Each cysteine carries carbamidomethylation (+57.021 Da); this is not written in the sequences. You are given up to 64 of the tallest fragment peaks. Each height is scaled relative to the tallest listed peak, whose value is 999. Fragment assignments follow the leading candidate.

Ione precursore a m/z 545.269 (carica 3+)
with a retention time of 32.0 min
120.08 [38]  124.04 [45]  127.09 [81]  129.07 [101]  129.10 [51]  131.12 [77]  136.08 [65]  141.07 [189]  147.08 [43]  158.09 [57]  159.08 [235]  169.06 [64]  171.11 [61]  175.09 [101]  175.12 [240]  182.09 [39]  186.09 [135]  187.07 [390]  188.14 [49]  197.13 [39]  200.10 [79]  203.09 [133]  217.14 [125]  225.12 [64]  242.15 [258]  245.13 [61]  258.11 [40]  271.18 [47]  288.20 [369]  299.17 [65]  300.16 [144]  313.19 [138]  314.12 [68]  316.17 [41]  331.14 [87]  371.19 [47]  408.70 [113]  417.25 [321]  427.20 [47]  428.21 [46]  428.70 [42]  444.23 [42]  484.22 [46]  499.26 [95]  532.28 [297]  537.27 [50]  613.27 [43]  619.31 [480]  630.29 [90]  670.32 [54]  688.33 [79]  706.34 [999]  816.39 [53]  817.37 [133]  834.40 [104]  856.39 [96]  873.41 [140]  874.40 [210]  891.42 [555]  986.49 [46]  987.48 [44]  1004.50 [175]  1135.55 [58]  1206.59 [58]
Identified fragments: 175.12 [y1 +R], 288.20 [y2 +L], 417.25 [y3 +E], 532.28 [y4 +D], 619.31 [y5 +S], 706.34 [y6 +S], 834.40 [y7 +Q], 891.42 [y8 +G], 1004.50 [y9 +L], 1135.55 [y10 +M], 1206.59 [y11 +A], 187.07 [b2 +GE], 300.16 [b3 +L], 428.21 [b4 +Q], 499.26 [b5 +A], 630.29 [b6 +M], 158.09 [y1-NH3], 271.18 [y2-NH3], 688.33 [y6-H2O], 816.39 [y7-H2O], 817.37 [y7-NH3], 408.70 [y7-H2O++], 873.41 [y8-H2O], 874.40 [y8-NH3], 986.49 [y9-H2O], 987.48 [y9-NH3], 169.06 [b2-H2O], 613.27 [b6-NH3], 159.08 [a2], 171.11 [internal-LG], 175.09 [internal-AM-CO], 186.09 [internal-GQ], 200.10 [internal-QA], 203.09 [internal-AM], 217.14 [internal-ML-CO], 242.15 [internal-LQ], 245.13 [internal-ML], 299.17 [internal-LGQ], 313.19 [internal-LQA], 316.17 [internal-AML], 331.14 [internal-QAM], 371.19 [internal-ELQ], 444.23 [internal-LQAM]
Proposed peptide: GELQAMLGQSSDELR (99%)
Mods: none
Chemical formula: C66H112N20O26S
Calculated mass: 1632.7777 Da
Explained intensity: 84%
Measured neutral mass: 1632.785 Da

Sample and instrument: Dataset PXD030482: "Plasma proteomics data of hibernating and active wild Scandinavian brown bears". Sampled organism(s): Ursus arctos arctos. EDTA plasma denatured with deoxycholate, reduced, alkylated, 50K MWCO filtration, permeate trypsin digested, StageTip desalted; nanoLC (C18, 60 min gradient) Q Exactive HF, data-dependent top-20 HCD, positive mode. Sample conditions: material: blood plasma (EDTA); extract: 50K MWCO filter permeate. The protease here was trypsin. Fragmentation was carried out by HCD, with Q Exactive HF as the instrument.